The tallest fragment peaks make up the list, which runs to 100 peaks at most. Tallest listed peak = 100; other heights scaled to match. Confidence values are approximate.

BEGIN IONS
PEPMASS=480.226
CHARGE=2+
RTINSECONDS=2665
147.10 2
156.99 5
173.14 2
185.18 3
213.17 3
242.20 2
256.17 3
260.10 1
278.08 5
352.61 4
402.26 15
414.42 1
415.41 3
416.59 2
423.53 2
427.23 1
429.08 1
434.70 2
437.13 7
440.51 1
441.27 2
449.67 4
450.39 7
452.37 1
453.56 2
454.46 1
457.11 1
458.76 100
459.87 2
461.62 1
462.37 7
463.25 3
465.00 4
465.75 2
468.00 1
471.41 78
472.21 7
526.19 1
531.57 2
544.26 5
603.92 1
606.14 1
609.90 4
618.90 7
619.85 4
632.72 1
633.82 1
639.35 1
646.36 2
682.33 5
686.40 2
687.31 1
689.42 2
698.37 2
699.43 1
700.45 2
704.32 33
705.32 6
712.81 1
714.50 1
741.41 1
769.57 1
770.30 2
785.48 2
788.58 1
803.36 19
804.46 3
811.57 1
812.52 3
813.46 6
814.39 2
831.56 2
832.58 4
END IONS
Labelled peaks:
- y1, 147.10
- y2, 278.08
- y4, 544.26
- y5, 704.32
- y5^2, 352.61
- y6, 803.36
- y6^2, 402.26
- b1, 156.99
- b2, 256.17
- b5, 682.33
- b6, 813.46
- p-18^2, 471.41
- y5+i, 705.32
- y6+i, 804.46
- b6+i, 814.39
Best candidate: [+43.0058]-LVC[+57.0215]EHMK (85%)
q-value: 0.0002; Source protein: CTP synthase (pyrG, P13242); Residues: 260-266; Taxon: Bacillus subtilis; Residues the ladder does not order: E4-H5

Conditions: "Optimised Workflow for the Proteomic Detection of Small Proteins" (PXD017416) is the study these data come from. The sample derives from Bacillus subtilis subsp. subtilis str. 168. Sample conditions: strain: 168 trp+; material: cells; extract: Lys-C digest; method: LTQ Orbitrap Elite, CID. Fragmentation method: CID. Fragment masses are of low resolution, good to about 0.5 m/z.